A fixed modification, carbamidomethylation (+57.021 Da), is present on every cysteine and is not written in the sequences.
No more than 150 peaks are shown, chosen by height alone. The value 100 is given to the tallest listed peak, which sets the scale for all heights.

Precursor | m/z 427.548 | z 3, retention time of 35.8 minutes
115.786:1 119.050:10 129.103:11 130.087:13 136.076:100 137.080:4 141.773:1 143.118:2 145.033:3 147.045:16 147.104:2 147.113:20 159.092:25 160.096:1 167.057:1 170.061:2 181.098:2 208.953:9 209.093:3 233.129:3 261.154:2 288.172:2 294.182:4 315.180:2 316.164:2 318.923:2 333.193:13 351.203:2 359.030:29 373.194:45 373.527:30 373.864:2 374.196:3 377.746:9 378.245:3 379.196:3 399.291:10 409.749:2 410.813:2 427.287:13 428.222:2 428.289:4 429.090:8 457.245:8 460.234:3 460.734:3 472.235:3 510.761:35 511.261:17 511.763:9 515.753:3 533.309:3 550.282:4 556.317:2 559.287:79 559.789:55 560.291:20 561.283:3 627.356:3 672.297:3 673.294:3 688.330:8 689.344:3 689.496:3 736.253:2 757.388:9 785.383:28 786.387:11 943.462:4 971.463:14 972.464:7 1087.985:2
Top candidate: YPTDRDSIWK
P(correct): 99%
Also possible: -
Formula: C58H85N15O18
Share of listed intensity explained: 65%
Backbone bonds with an ion: 6 of 9
Protein: Integrator complex subunit 4 (INTS4, Q96HW7)
Location: 496-505
Order not shown by the fragments: D4-D6, S7-I8
Peak identities:
147.113 → y1
333.193 → y2
533.309 → y4
460.234 → y7²⁺
510.761 → y8²⁺
559.287 → y9²⁺
373.194 → y9³⁺
129.103 → y1-H2O
130.087 → y1-NH3
316.164 → y2-NH3
550.282 → y9-H2O²⁺
233.129 → a2
672.297 → internal PTDRDS
136.076 → Imm-Y
159.092 → Imm-W
137.080 → Imm-Y iso1
160.096 → Imm-W iso1
373.527 → y9³⁺ iso1
373.864 → y9³⁺ iso2
460.734 → y7²⁺ iso1
511.261 → y8²⁺ iso1
511.763 → y8²⁺ iso2
559.789 → y9²⁺ iso1
560.291 → y9²⁺ iso2

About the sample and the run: The sample was taken from Homo sapiens. enzyme=trypsin. Which fragmentation method? HCD.